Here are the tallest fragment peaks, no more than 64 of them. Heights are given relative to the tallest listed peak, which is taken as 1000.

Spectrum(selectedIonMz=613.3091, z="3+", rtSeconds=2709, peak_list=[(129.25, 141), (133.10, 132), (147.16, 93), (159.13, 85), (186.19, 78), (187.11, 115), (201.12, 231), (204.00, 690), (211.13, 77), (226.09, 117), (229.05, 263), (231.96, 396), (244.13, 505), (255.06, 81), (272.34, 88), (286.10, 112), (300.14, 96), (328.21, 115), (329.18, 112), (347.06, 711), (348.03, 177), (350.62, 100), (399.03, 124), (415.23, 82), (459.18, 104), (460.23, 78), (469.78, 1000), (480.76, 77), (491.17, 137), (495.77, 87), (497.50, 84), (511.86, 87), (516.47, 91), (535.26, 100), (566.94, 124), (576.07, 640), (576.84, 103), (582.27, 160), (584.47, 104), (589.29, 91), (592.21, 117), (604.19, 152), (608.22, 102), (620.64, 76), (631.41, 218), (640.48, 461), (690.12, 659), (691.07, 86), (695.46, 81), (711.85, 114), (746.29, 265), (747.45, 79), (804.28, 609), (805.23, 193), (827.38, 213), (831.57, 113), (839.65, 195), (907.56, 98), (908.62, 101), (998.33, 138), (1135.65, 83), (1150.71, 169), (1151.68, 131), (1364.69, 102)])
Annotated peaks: 147.16 = y1, 244.13 = y2, 469.78 = y8^2, 1150.71 = y10, 576.07 = y10^2, 640.48 = y11^2, 690.12 = y12^2, 746.29 = y13^2, 804.28 = y14^2, 839.65 = y15^2, 231.96 = b2, 347.06 = b3, 226.09 = y2-H2O, 566.94 = y10-H2O^2, 631.41 = y11-H2O^2, 133.10 = a1, 204.00 = a2, 1151.68 = y10 M+1
Proposed sequence: C(cam)ADIVEPDARQPELPK
Reliability: 99%
Mods: carbamidomethylation on C1
Elemental formula: C78H128N22O27S
Mass error: +0.8 ppm
Backbone bonds with an ion: 9 of 15
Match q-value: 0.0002

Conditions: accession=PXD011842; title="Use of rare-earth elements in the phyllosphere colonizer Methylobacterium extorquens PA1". Species of origin: Methylorubrum extorquens PA1. Recorded for this sample: strain: PA1; material: bacterial cells. Proteins were cut into peptides with trypsin. The measurements used Orbitrap Fusion as the mass spectrometer and HCD for fragmentation. Low-resolution MS/MS; allow 0.5 m/z on fragment masses.